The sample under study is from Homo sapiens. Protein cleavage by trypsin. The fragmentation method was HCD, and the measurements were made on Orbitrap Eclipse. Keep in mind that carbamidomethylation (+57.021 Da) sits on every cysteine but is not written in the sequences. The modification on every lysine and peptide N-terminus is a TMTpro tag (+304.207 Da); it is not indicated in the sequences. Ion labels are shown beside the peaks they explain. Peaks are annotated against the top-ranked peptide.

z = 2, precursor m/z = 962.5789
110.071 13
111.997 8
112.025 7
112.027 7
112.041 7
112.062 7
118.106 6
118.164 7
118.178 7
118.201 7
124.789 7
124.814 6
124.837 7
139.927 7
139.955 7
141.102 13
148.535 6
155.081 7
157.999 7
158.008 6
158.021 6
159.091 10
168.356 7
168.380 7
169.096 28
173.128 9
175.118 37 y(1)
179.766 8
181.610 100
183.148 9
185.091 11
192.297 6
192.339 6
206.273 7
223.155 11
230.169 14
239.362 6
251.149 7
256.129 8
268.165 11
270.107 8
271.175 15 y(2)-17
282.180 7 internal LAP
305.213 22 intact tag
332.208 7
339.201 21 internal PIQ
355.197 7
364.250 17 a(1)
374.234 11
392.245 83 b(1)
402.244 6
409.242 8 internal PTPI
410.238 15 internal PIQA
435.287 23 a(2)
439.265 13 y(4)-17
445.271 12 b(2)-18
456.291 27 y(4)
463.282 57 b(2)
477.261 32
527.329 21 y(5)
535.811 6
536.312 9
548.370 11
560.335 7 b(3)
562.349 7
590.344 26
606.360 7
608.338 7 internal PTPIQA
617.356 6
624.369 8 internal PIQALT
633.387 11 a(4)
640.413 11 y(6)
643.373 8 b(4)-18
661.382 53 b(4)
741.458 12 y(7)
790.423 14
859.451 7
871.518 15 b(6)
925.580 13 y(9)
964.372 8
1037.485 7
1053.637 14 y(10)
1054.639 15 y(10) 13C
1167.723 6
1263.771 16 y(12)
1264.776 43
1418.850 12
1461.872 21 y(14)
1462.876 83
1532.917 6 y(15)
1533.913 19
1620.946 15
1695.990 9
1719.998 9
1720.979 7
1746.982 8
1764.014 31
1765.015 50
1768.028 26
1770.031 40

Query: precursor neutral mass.
1923.143 Da, calculated as (m/z − 1.00728) × 2.

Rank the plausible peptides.
  SAPTPIQALTLAPAIR (very high)

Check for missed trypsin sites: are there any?
Zero missed sites.